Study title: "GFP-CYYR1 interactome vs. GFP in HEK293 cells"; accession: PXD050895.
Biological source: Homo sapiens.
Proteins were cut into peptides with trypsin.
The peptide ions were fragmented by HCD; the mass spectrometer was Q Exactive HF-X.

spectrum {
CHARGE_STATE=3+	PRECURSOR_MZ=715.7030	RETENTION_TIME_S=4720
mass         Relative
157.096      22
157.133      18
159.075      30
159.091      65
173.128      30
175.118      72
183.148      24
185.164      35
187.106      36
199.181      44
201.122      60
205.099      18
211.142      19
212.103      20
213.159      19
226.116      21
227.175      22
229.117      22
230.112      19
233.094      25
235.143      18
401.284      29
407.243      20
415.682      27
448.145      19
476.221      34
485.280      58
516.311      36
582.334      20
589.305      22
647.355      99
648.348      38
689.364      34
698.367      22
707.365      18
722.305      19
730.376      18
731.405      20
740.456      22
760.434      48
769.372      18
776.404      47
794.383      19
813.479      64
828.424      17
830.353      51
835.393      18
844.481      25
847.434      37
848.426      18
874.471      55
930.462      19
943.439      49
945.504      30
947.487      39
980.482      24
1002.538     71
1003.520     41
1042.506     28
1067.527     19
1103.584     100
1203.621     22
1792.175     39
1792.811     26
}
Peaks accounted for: 175.118 (y1 +R); 401.284 (y3 +II); 516.311 (y4 +D); 647.355 (y5 +M); 760.434 (y6 +L); 874.471 (y7 +N); 945.504 (y8 +A); 1002.538 (y9 +G); 1103.584 (y10 +T); 830.353 (b7); 415.682 (b7^2); 943.439 (b8 +L); 1042.506 (b9 +V); 707.365 (y13-17^2); 828.424 (y15-17^2); 226.116 (b2-18); 212.103 (int(TGA-18)); 230.112 (int(TGA))
Proposed sequence: DKQTQNDLVTGANLMDIIR, 99%
PTMs: none
Taxon: Homo sapiens
Residues the ladder does not order: D1-D7